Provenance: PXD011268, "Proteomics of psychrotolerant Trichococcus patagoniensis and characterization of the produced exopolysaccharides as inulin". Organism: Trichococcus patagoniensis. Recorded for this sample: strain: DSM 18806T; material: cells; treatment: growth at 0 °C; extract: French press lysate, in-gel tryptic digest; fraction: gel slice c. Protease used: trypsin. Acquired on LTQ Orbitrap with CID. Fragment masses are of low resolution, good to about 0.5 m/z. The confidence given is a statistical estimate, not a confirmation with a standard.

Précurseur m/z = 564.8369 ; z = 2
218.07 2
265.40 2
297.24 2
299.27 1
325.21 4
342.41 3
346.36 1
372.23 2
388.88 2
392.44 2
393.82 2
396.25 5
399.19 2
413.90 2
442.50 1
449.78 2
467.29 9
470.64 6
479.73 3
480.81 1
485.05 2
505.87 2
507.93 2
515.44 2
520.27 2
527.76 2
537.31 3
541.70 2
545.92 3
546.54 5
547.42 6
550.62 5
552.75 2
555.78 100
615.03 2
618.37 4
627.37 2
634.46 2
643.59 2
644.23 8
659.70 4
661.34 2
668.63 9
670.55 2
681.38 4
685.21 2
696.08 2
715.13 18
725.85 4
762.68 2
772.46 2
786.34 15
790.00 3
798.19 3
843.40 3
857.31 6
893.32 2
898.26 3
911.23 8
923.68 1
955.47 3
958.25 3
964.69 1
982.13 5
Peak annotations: 555.78 is precursor-H2O++, 715.13 is y7, 786.34 is y8, 911.23 is b10, 644.23 is y6, 857.31 is y9, 479.73 is y10++, 958.25 is y10, 798.19 is b9, 413.90 is b5
ID: LGTAAAIEALAK
P(correct): 99%
Elemental formula: C50H89N13O16; Monoisotopic mass: 1127.6550 Da; Error: +3.7 ppm; Matched intensity: 53%; Bond coverage: 7 of 11; Protein match: 3-dehydroquinate synthase (aroB, A0A2T5IN18); Protein's organism: Trichococcus patagoniensis; Observed mass: 1127.659 Da